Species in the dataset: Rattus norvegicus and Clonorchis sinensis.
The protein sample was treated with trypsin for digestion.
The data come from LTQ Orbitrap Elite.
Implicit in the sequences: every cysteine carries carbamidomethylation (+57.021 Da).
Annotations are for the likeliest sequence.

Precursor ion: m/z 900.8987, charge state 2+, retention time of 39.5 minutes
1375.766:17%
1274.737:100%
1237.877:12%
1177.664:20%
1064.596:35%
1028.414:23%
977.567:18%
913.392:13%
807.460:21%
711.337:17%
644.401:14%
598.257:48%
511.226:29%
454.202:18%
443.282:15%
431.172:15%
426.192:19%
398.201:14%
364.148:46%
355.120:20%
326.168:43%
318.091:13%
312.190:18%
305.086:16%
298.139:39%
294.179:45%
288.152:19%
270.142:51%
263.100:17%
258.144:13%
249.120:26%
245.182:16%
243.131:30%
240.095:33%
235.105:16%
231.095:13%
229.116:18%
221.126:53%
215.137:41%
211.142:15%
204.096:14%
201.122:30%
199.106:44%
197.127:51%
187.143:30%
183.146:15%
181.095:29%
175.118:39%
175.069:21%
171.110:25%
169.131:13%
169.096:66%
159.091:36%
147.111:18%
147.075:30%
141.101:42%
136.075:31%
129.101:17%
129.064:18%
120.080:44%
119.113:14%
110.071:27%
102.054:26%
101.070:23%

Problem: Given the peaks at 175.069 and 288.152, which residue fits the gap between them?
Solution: The gap comes to 113.083. The residue that fits is leucine or isoleucine (L/I), residue mass 113.084.

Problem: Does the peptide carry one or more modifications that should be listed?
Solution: The answer is no.

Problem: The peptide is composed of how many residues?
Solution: Residues: 16.

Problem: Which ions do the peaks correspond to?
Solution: imm(Q) 101.070 | imm(E) 102.054 | imm(F) 120.080 | y1-H2O 129.101 | a2 147.075 | y1 147.111 | b2 175.069 | b3-H2O 270.142 | b3 288.152 | y2 294.179 | y3 454.202 | y4 511.226 | y5 598.257 | y6 711.337 | y8 913.392 | y9 1028.414

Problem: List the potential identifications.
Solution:
- SSLEQDIDSDLSGCFK	almost certain

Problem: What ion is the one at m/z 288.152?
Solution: m/z 288.152: b3, the first 3 residues (SSL), charge 1+.